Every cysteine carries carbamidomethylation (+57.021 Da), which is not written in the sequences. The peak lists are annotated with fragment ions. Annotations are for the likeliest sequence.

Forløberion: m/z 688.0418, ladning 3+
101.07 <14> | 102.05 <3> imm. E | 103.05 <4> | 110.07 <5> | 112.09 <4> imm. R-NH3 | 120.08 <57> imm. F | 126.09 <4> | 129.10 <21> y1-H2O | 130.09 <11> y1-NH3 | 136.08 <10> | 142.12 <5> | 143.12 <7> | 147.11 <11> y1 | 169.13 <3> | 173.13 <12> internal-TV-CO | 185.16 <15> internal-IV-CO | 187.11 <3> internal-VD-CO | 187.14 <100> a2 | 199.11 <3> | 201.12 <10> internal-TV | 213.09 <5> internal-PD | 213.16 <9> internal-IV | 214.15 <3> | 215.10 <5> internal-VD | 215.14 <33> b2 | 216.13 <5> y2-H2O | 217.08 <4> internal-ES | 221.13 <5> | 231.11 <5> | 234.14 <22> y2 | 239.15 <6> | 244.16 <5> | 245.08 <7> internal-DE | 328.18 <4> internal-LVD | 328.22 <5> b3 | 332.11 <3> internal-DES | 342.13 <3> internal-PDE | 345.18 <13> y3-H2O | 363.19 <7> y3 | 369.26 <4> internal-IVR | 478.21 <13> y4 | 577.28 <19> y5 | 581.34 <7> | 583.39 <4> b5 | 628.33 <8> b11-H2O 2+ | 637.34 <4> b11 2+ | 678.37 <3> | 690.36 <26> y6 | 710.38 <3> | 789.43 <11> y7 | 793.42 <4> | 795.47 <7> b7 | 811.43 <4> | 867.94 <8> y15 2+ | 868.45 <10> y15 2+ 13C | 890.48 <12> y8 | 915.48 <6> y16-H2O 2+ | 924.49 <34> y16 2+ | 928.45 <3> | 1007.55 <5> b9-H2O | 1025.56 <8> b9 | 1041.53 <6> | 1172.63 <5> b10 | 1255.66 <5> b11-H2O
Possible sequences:
  TLIVRPDETFTVLVDESK 99%
Elemental formula: C92H152N22O31 | Monoisotopic mass: 2061.0994 Da | Precursor error: +2.0 ppm | Backbone bonds with an ion: 13 of 17 | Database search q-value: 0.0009 | Protein match: BMA-CNX-1, isoform a (bma-cnx-1, A0A0H5SQ26) | Protein positions: 243-260 | Species: Brugia malayi | Precursor neutral mass: 2061.104 Da | Peptide ends: one end was not made by the enzyme

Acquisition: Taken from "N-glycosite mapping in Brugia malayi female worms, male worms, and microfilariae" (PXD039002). Sample species: Brugia malayi. Sample conditions: material: microfilariae; time: microfilariae; treatment: PNGase F deglycosylation in 18O water; extract: total tryptic peptides (no enrichment). The digesting enzyme was trypsin. Acquired on Q Exactive with HCD.